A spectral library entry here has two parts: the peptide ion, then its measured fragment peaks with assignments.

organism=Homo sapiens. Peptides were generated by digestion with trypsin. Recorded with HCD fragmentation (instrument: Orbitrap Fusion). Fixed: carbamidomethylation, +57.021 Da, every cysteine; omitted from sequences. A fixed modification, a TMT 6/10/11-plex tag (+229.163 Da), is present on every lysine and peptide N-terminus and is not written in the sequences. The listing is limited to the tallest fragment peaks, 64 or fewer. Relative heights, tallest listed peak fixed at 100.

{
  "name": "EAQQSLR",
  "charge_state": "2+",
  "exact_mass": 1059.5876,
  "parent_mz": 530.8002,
  "peak_mz": [158.092,173.128,175.118,175.156,186.153,188.160,200.103,201.124,226.279,230.170,271.175,273.214,279.657,288.203,331.217,344.214,359.212,370.181,375.233,376.278,378.196,378.690,387.201,430.248,447.275,450.778,451.278,459.290,459.791,459.872,465.292,465.792,486.268,486.793,487.293,495.806,501.806,521.793,544.293,558.307,575.352,631.373,655.358,686.367,702.386,728.373,744.442,745.405,755.389,756.382,760.453,761.450,772.430,773.408,775.454,776.441,813.422,831.428,832.442,885.443,886.451,902.471,903.470,906.475],
  "rel_int": [25.8,10.4,94.0,8.5,7.1,10.6,8.5,10.0,24.2,81.1,15.8,4.6,8.7,10.0,17.6,9.1,27.7,6.4,9.0,9.2,7.7,6.9,5.8,31.5,13.2,6.9,71.3,10.1,100.0,5.4,5.9,88.6,5.6,6.9,52.9,14.5,16.4,5.7,4.7,53.5,13.3,5.5,5.4,32.9,45.2,8.0,9.1,15.0,19.2,13.0,7.7,15.6,8.1,51.5,8.2,7.5,6.5,16.1,5.4,7.1,20.5,37.4,98.8,63.4],
  "label": ["y1-NH3","","y1","","","","","","","cleaved tag","y2-NH3","","","y2","a1","","b1","","y3","","","","","b2","","","","","","","","","y4-NH3","","","","","parent-H2O 2+","","b3","","","","b4","y6","","","","b5-H2O","","","","","","","","","","","","","","",""]
}
Confidence: secure

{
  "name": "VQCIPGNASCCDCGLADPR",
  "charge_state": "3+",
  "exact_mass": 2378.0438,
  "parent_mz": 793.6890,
  "peak_mz": [133.043,155.081,158.092,175.119,226.256,230.170,237.664,241.128,248.180,254.161,255.143,269.124,272.171,286.150,287.191,301.243,329.238,340.160,387.197,387.255,415.250,436.093,457.297,474.323,526.318,529.290,535.287,572.336,589.331,600.330,616.316,617.326,628.335,639.401,645.367,685.415,702.416,713.412,730.410,761.905,771.441,774.403,784.450,784.935,788.373,812.484,873.485,884.489,941.523,986.559,998.531,1054.614,1057.598,1063.433,1069.573,1171.633,1182.666,1356.723,1357.709,1411.739,1427.773,1428.762,1429.757,1432.745],
  "rel_int": [10.1,2.9,3.4,26.3,2.4,17.3,2.4,2.7,3.6,2.3,5.8,10.4,100.0,2.0,3.6,1.8,6.2,5.3,2.8,2.2,3.3,1.8,13.8,2.7,7.3,4.3,3.0,3.1,9.9,7.3,1.8,30.9,2.7,3.1,5.3,2.0,12.2,9.8,26.2,1.9,2.5,2.5,2.3,7.6,2.9,6.6,2.2,2.5,9.3,3.0,4.4,3.5,3.5,2.0,1.9,3.1,2.7,3.3,2.3,2.6,3.8,11.8,15.6,5.2],
  "label": ["imm. C(cam)","int PG","y1-NH3","y1","","cleaved tag","","","","y2-H2O","y2-NH3","int PGN","y2","","","a1","b1","int PGNA","y3","","","int CCD","b2","","","","","","a3","","","b3","y6","","","","a4","","b4","","","","","","y7","","","b6","","","b7","","","y9","b8","","","","","","","","",""]
}
Confidence: secure

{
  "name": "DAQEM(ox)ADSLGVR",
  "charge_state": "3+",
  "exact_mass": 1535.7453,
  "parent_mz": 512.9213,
  "peak_mz": [120.081,136.074,147.112,158.092,158.127,167.080,175.118,195.074,213.085,215.138,221.159,225.098,226.282,230.170,241.079,248.180,259.073,272.133,277.084,291.168,292.196,314.179,331.210,345.197,355.682,356.169,370.172,376.277,388.239,391.697,400.209,416.233,433.259,444.287,472.270,478.206,479.779,480.795,481.297,481.790,485.331,491.274,495.236,496.221,516.295,531.324,532.318,544.291,548.295,565.318,574.343,574.833,645.331,646.349,648.362,656.299,673.334,676.361,717.392,718.373,727.360,742.343,747.388,800.412],
  "rel_int": [33.0,12.9,9.7,29.2,7.9,10.3,100.0,11.3,14.9,22.1,32.5,33.0,17.7,89.4,9.2,31.5,9.4,8.4,8.3,8.2,40.5,11.8,31.2,23.3,8.2,12.5,14.0,27.3,18.1,8.8,9.4,59.5,32.8,15.6,8.7,11.5,16.5,25.4,40.5,15.9,18.2,8.3,23.3,33.1,24.8,63.2,15.2,76.4,11.3,11.2,17.4,10.5,13.8,46.0,21.1,16.2,58.7,17.5,43.3,13.4,12.5,14.2,8.0,10.4],
  "label": ["","","","y1-NH3","","","y1","","","","","","","cleaved tag","","","int EM(ox)-H2O","","int EM(ox)","","","y3-NH3","y3","b1","","","","","a2","","","b2","","y4","","","","","","","","","","","a3","y5","","b3","","","","","","y6","","","b4","","y7","","","","",""]
}
Confidence: secure